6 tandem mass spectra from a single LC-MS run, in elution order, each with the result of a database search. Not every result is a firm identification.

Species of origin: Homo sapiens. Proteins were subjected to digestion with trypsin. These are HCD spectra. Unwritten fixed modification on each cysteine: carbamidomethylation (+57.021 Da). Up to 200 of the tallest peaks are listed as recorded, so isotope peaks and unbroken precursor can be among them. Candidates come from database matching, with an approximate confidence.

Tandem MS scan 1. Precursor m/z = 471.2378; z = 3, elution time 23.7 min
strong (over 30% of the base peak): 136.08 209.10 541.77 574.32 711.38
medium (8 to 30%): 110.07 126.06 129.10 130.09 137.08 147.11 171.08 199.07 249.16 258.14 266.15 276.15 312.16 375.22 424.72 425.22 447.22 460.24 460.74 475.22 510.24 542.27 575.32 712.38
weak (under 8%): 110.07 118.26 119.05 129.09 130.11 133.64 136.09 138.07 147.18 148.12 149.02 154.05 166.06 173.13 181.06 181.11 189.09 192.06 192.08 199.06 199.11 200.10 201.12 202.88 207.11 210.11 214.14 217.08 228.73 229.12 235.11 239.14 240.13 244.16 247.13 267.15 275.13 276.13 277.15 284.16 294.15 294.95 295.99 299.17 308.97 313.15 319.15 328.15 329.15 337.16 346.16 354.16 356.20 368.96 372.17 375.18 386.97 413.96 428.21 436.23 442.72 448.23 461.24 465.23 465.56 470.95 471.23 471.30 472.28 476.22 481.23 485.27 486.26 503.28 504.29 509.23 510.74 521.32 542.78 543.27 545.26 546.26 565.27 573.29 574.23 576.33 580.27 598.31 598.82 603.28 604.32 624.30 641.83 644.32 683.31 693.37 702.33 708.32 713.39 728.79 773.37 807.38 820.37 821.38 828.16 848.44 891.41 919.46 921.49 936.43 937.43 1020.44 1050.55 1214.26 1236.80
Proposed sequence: ESLYAHHAQVEK
ID confidence: very high, 99%
Organism: Homo sapiens
Peak labels:
- Imm-H, 110.07
- y(1)-H2O+, 129.10
- y(1)-NH3+, 130.09
- y(1)-H2O+ isotope, 130.11
- Imm-Y, 136.08
- Imm-Y isotope, 137.08
- y(1)+, 147.11
- y(1)+ isotope, 148.12
- internal-SL-CO, 173.13
- internal-AH-CO, 181.11
- a(2)+, 189.09
- b(2)-H2O+, 199.07
- internal-AQ, 200.10
- internal-SL, 201.12
- internal-YA-CO, 207.11
- internal-AH, 209.10
- internal-AH isotope, 210.11
- b(2)+, 217.08
- internal-VE, 229.12
- internal-YA, 235.11
- internal-HH-CO, 247.13
- internal-LY-CO, 249.16
- y(2)-H2O+, 258.14
- internal-HH, 275.13
- internal-HH isotope, 276.13
- y(2)+, 276.15
- internal-LY, 277.15
- internal-AQV, 299.17
- b(3)-H2O+, 312.16
- internal-HAQ, 337.16
- internal-AHH, 346.16
- y(6)++, 356.20
- internal-YAH, 372.17
- y(3)+, 375.22
- y(7)++, 424.72
- y(7)++ isotope, 425.22
- internal-AQVE, 428.21
- internal-HAQV, 436.23
- y(8)++, 460.24
- y(8)++ isotope, 460.74
- y(8)++ 2nd isotope, 461.24
- p-H2O+++, 465.23
- p-H2O+++ isotope, 465.56
- b(4)-H2O+, 475.22
- b(4)-H2O+ isotope, 476.22
- y(4)-H2O+, 485.27
- y(4)-NH3+, 486.26
- y(4)+, 503.28
- y(4)+ isotope, 504.29
- internal-YAHH, 509.23
- b(9)-H2O++, 510.24
- b(9)-H2O++ isotope, 510.74
- y(9)++, 541.77
- y(9)++ isotope, 542.27
- y(9)++ 2nd isotope, 542.78
- y(5)+, 574.32
- y(5)+ isotope, 575.32
- y(5)+ 2nd isotope, 576.33
- y(10)++, 598.31
- y(10)++ isotope, 598.82
- b(11)-H2O++, 624.30
- y(11)++, 641.83
- b(6)-H2O+, 683.31
- y(6)-H2O+, 693.37
- y(6)+, 711.38
- y(6)+ isotope, 712.38
- y(6)+ 2nd isotope, 713.39
- b(7)-H2O+, 820.37
- b(7)-H2O+ isotope, 821.38
- y(7)+, 848.44
- b(8)-H2O+, 891.41
- b(9)-NH3+, 1020.44

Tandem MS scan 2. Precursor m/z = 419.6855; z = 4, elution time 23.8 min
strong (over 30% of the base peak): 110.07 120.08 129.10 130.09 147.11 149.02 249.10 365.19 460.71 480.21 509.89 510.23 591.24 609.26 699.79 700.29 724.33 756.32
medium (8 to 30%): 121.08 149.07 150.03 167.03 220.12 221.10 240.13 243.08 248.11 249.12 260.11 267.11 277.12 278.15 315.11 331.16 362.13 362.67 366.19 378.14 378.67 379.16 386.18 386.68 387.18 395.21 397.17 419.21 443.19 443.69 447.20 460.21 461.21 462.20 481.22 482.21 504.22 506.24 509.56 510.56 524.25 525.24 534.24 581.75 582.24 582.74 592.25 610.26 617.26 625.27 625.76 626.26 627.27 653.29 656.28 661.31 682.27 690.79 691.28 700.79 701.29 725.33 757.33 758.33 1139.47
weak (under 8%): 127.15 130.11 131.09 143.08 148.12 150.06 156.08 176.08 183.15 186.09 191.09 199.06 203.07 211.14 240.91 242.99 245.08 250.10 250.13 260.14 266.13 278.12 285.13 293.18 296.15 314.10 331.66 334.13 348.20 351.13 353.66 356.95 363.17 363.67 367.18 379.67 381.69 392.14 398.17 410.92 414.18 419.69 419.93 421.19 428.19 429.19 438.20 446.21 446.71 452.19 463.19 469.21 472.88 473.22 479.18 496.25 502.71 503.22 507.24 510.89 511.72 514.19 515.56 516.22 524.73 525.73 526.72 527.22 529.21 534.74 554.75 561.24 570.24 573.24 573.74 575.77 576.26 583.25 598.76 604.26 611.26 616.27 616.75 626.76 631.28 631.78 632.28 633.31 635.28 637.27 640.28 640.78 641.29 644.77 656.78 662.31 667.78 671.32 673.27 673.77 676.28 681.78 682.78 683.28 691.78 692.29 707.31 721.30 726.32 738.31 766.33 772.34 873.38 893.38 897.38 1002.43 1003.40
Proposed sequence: MQHEKEHFEDSMK
ID confidence: very high, 99%
Organism: Homo sapiens
Peak labels:
- Imm-H, 110.07
- Imm-F, 120.08
- Imm-F isotope, 121.08
- y(1)-H2O+, 129.10
- y(1)-NH3+, 130.09
- y(1)-H2O+ isotope, 130.11
- y(1)-NH3+ isotope, 131.09
- y(1)+, 147.11
- y(1)+ isotope, 148.12
- internal-DS, 203.07
- b(2)-NH3+, 243.08
- internal-ED, 245.08
- internal-HE-H2O, 249.10
- internal-FE-CO, 249.12
- internal-HE-H2O isotope, 250.10
- internal-FE-CO isotope, 250.13
- b(2)+, 260.11
- y(2)-H2O+, 260.14
- internal-QH, 266.13
- internal-HE, 267.11
- internal-FE, 277.12
- internal-FE isotope, 278.12
- y(2)+, 278.15
- internal-HF, 285.13
- y(3)+, 365.19
- y(3)+ isotope, 366.19
- y(6)++, 378.67
- b(3)-H2O+, 379.16
- internal-FED, 392.14
- b(3)+, 397.17
- b(3)+ isotope, 398.17
- internal-EHF, 414.18
- p++++, 419.69
- y(7)-H2O++, 438.20
- y(7)++, 447.20
- b(7)-NH3++, 452.19
- b(7)++, 460.71
- y(4)-H2O+, 462.20
- y(11)+++, 472.88
- y(11)+++ isotope, 473.22
- internal-FEDS, 479.18
- y(4)+, 480.21
- y(4)+ isotope, 481.22
- y(8)-H2O++, 502.71
- y(8)-H2O++ isotope, 503.22
- y(8)++, 511.72
- y(12)+++, 515.56
- internal-HEKE, 524.25
- b(8)-NH3++, 525.73
- internal-HFED, 529.21
- b(8)++, 534.24
- b(8)++ isotope, 534.74
- y(9)++, 575.77
- y(9)++ isotope, 576.26
- y(5)-H2O+, 591.24
- b(9)++, 598.76
- y(5)+, 609.26
- y(5)+ isotope, 610.26
- y(5)+ 2nd isotope, 611.26
- y(10)-H2O++, 631.28
- y(10)-H2O++ isotope, 631.78
- y(10)-H2O++ 2nd isotope, 632.28
- b(5)-NH3+, 637.27
- y(10)++, 640.28
- y(10)++ isotope, 640.78
- y(10)++ 2nd isotope, 641.29
- b(10)++, 656.28
- b(10)++ isotope, 656.78
- b(11)-H2O++, 690.79
- b(11)-NH3++, 691.28
- b(11)-NH3++ isotope, 691.78
- b(11)-NH3++ 2nd isotope, 692.29
- b(11)++, 699.79
- b(11)++ isotope, 700.29
- b(11)++ 2nd isotope, 700.79
- b(11)++ 3rd isotope, 701.29
- y(6)-H2O+, 738.31
- y(6)+, 756.32
- y(6)+ isotope, 757.33
- y(6)+ 2nd isotope, 758.33
- y(7)+, 893.38

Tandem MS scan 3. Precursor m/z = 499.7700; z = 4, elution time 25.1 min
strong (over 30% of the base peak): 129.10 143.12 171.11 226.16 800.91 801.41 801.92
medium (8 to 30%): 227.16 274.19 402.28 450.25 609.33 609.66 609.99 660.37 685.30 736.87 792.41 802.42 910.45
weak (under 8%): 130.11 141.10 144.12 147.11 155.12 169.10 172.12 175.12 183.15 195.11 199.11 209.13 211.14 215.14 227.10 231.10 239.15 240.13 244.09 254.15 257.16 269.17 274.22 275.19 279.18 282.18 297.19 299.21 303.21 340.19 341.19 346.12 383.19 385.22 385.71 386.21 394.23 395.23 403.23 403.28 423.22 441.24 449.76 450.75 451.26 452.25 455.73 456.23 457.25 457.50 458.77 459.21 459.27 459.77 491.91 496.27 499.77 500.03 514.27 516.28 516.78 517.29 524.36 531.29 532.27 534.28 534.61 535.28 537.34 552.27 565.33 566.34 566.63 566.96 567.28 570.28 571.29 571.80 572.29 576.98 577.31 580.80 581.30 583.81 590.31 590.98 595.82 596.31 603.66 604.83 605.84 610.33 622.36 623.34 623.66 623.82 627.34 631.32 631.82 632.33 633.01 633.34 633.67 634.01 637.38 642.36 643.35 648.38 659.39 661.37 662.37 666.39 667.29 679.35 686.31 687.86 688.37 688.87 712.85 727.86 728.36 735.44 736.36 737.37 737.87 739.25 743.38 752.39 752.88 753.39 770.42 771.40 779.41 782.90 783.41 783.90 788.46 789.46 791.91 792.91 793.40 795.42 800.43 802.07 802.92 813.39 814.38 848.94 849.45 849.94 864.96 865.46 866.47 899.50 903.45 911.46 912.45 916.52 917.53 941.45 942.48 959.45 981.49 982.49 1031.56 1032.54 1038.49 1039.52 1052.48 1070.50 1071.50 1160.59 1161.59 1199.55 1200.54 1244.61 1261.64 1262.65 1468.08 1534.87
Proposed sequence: no confident match

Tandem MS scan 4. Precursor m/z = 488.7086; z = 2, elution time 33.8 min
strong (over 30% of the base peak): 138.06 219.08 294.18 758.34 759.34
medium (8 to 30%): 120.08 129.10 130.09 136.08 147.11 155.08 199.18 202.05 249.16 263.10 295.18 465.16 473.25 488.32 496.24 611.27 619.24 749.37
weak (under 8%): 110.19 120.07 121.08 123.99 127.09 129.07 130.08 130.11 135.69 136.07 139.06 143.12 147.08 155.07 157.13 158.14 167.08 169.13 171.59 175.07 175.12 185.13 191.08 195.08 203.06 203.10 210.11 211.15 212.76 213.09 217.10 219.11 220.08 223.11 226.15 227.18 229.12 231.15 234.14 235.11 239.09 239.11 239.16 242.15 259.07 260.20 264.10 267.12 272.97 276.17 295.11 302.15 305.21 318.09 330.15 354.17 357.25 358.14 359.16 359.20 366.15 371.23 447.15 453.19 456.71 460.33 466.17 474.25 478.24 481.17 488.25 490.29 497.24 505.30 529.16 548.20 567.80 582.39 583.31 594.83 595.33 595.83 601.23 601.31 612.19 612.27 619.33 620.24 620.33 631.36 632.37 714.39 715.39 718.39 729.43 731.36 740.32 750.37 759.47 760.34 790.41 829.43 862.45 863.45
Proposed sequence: AM[+15.9949]FDSDFK
ID confidence: very high, 99%
Organism: Homo sapiens
Peak labels:
- Imm-F, 120.08
- Imm-F isotope, 121.08
- y(1)-H2O+, 129.10
- y(1)-NH3+, 130.09
- y(1)-H2O+ isotope, 130.11
- y(1)+, 147.11
- b(2)-CH4SO+, 155.08
- a(2)+, 191.08
- b(2)+, 219.08
- b(2)+ isotope, 220.08
- internal-FD-CO, 235.11
- internal-FD, 263.10
- internal-FD isotope, 264.10
- internal-M[+15.9949]F-CO, 267.12
- y(2)-H2O+, 276.17
- y(2)+, 294.18
- internal-M[+15.9949]F, 295.11
- y(2)+ isotope, 295.18
- b(3)-CH4SO+, 302.15
- internal-DSD, 318.09
- b(3)+, 366.15
- y(7)++, 453.19
- p-CH4SO++, 456.71
- internal-FDSD, 465.16
- internal-FDSD isotope, 466.17
- b(4)+, 481.17
- y(4)+, 496.24
- y(4)+ isotope, 497.24
- y(5)+, 611.27
- y(5)+ isotope, 612.27
- b(6)-CH4SO+, 619.24
- b(6)-CH4SO+ isotope, 620.24
- y(6)-H2O+, 740.32
- y(6)+, 758.34
- y(6)+ isotope, 759.34
- y(6)+ 2nd isotope, 760.34

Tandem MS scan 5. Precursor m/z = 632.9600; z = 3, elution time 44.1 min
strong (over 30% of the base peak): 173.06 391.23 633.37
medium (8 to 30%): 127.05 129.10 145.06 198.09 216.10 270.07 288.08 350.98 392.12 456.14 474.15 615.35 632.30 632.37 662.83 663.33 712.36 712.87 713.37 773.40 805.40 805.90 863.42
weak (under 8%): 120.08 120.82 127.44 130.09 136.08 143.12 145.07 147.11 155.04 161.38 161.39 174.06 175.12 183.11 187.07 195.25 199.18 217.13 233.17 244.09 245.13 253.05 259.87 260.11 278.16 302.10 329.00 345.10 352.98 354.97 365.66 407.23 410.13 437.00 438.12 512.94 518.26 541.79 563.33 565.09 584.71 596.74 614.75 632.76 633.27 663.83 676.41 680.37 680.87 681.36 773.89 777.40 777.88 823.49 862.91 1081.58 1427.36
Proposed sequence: DGDGEVNEEEFLRIM[+15.9949]K
ID confidence: very high, 99%
Organism: Homo sapiens
Peak labels:
- Imm-F, 120.08
- y(1)-H2O+, 129.10
- y(1)-NH3+, 130.09
- a(2)+, 145.06
- y(1)+, 147.11
- b(2)-H2O+, 155.04
- b(2)+, 173.06
- b(2)+ isotope, 174.06
- internal-GE, 187.07
- internal-NE-CO, 216.10
- internal-NE, 244.09
- b(3)-H2O+, 270.07
- b(3)+, 288.08
- internal-DGE, 302.10
- b(4)+, 345.10
- y(3)+, 407.23
- b(5)-H2O+, 456.14
- b(5)+, 474.15
- y(4)+, 563.33
- y(10)++, 662.83
- y(10)++ isotope, 663.33
- y(10)++ 2nd isotope, 663.83
- y(5)+, 676.41
- y(11)-CH4SO++, 680.37
- y(11)-CH4SO++ isotope, 680.87
- y(11)++, 712.36
- y(11)++ isotope, 712.87
- y(11)++ 2nd isotope, 713.37
- y(13)-CH4SO++, 773.40
- y(13)-CH4SO++ isotope, 773.89
- y(13)++, 805.40
- y(13)++ isotope, 805.90
- y(6)+, 823.49
- y(14)++, 862.91
- y(8)+, 1081.58

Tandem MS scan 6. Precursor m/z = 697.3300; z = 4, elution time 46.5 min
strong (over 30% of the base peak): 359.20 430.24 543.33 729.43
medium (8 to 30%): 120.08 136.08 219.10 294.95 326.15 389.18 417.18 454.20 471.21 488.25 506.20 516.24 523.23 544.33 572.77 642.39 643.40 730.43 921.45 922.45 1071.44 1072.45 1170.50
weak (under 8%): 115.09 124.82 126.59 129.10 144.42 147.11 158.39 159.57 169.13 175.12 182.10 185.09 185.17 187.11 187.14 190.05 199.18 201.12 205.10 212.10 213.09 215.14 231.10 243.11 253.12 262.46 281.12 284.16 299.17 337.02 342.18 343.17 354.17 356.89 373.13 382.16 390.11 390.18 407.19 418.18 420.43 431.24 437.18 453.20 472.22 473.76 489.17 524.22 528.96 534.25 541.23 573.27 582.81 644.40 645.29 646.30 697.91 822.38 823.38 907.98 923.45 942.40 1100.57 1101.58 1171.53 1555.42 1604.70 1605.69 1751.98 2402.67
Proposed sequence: ETGFVESAESDHMAIPGGNQSVLAPSR
ID confidence: high, 90%
Organism: Homo sapiens
Peak labels:
- Imm-F, 120.08
- y(1)+, 175.12
- internal-PS, 185.09
- internal-SV, 187.11
- internal-GF, 205.10
- internal-PGG, 212.10
- b(2)-H2O+, 213.09
- b(2)+, 231.10
- internal-NQ, 243.11
- internal-PGGN, 326.15
- y(3)-NH3+, 342.18
- y(3)+, 359.20
- b(4)-H2O+, 417.18
- b(4)-H2O+ isotope, 418.18
- y(4)+, 430.24
- y(4)+ isotope, 431.24
- internal-PGGNQ, 454.20
- b(5)-H2O+, 516.24
- b(5)+, 534.25
- internal-PGGNQS, 541.23
- y(5)+, 543.33
- y(5)+ isotope, 544.33
- y(12)-H2O++, 582.81
- y(6)+, 642.39
- y(6)+ isotope, 643.40
- y(6)+ 2nd isotope, 644.40
- b(6)-H2O+, 645.29
- y(7)+, 729.43
- y(7)+ isotope, 730.43
- b(15)+, 1604.70
- b(15)+ isotope, 1605.69